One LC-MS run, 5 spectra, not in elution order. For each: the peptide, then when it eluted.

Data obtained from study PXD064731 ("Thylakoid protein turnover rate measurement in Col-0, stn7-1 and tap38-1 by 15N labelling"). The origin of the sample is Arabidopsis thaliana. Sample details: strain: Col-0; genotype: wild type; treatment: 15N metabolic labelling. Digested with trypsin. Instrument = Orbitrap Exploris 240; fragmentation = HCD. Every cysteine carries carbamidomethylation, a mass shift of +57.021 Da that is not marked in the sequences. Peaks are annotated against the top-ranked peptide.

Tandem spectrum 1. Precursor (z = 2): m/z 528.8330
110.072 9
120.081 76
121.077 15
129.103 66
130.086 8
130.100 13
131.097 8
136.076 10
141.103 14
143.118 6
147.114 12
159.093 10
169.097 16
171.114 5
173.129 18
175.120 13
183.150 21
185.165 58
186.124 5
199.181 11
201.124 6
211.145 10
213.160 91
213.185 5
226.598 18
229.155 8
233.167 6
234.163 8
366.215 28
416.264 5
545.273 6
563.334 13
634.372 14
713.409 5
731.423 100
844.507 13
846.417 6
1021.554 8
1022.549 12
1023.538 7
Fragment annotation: 120.081 (imm(F)); 141.103 (internal-PA-CO); 143.118 (internal-LG-CO); 169.097 (internal-PA); 171.114 (internal-LG); 175.120 (y1); 183.150 (internal-IP-CO); 185.165 (a2); 211.145 (internal-IP); 213.160 (b2); 366.215 (y7++); 416.264 (y4); 563.334 (y5); 634.372 (y6); 731.423 (y7); 844.507 (y8)
Putative peptide: VLIPAFALGR
Probability correct: 99%
Could also be: none close
Elution time: 59.9 minutes

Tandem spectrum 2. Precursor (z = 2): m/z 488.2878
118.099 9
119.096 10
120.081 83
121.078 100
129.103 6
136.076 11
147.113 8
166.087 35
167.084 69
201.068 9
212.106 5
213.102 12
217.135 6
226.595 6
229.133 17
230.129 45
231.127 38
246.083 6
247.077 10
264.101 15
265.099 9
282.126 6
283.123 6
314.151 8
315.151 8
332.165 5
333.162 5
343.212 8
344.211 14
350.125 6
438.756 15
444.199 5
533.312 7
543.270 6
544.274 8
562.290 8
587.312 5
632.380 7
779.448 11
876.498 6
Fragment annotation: 120.081 (imm(F)); 129.103 (y1-H2O); 147.113 (y1); 438.756 (y7++); 533.312 (y4); 632.380 (y5); 779.448 (y6); 876.498 (y7)
Putative peptide: VPFVWSLK
Probability correct: 99%
Could also be: none close
Elution time: 54.3 minutes

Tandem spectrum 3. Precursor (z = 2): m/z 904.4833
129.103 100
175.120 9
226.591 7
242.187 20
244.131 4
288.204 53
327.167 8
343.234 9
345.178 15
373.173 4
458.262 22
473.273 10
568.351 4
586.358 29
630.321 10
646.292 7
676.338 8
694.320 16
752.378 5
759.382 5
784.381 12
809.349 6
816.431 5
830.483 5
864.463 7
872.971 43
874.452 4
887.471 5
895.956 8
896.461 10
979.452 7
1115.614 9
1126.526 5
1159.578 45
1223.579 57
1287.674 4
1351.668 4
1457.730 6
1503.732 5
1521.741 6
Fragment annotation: 175.120 (y1); 242.187 (b2); 288.204 (y2); 327.167 (internal-KTD-H2O); 343.234 (b3); 345.178 (internal-KTD); 458.262 (b4); 473.273 (internal-KTDK); 568.351 (b5-H2O); 586.358 (b5); 630.321 (y6-CH4SO); 694.320 (y6); 830.483 (b7); 895.956 (p-NH3++); 896.461 (p-NH3++ iso1); 1503.732 (b14-NH3)
Putative peptide: IKTDKPFGINGSM[Oxidation]DLR
Probability correct: 98%
Could also be: none close
Elution time: 28.0 minutes

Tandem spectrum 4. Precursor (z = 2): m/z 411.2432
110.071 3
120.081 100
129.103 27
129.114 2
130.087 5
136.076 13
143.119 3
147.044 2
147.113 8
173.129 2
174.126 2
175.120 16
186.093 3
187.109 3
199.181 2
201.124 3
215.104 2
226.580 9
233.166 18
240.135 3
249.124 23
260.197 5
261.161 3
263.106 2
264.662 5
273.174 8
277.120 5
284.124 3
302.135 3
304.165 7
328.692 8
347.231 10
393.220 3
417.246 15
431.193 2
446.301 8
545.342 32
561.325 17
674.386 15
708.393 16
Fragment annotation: 120.081 (imm(F)); 129.103 (y1-H2O); 130.087 (y1-NH3); 147.113 (y1); 173.129 (internal-SL-CO); 187.109 (internal-VS); 201.124 (internal-SL); 215.104 (internal-DV); 233.166 (a2); 260.197 (y2); 261.161 (b2); 284.124 (internal-DVS-H2O); 302.135 (internal-DVS); 347.231 (y3); 446.301 (y4); 561.325 (y5); 708.393 (y6)
Putative peptide: LFDVSLK
Probability correct: 99%
Could also be: none close
Elution time: 41.8 minutes

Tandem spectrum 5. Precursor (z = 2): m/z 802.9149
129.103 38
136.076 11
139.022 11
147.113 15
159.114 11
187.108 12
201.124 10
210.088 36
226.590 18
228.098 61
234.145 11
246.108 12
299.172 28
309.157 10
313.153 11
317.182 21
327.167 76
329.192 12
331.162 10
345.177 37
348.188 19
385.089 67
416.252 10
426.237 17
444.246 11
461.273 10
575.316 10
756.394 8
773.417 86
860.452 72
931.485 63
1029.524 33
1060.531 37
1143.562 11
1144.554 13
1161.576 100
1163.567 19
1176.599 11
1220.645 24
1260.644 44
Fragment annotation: 129.103 (y1-H2O); 147.113 (y1); 159.114 (internal-SV-CO); 187.108 (internal-SV); 201.124 (internal-VT); 228.098 (b3-H2O); 234.145 (y2); 246.108 (b3); 313.153 (internal-PTN); 317.182 (a4); 327.167 (b4-H2O); 331.162 (y3-NH3); 345.177 (b4); 348.188 (y3); 416.252 (a5); 426.237 (b5-H2O); 444.246 (b5); 461.273 (y4); 575.316 (y5); 756.394 (y7-NH3); 773.417 (y7); 860.452 (y8); 931.485 (y9); 1060.531 (y10); 1143.562 (y11-H2O); 1144.554 (b12); 1161.576 (y11); 1260.644 (y12)
Putative peptide: ASSVVTEASPTNLNSK
Probability correct: 99%
Could also be: none close
Elution time: 26.3 minutes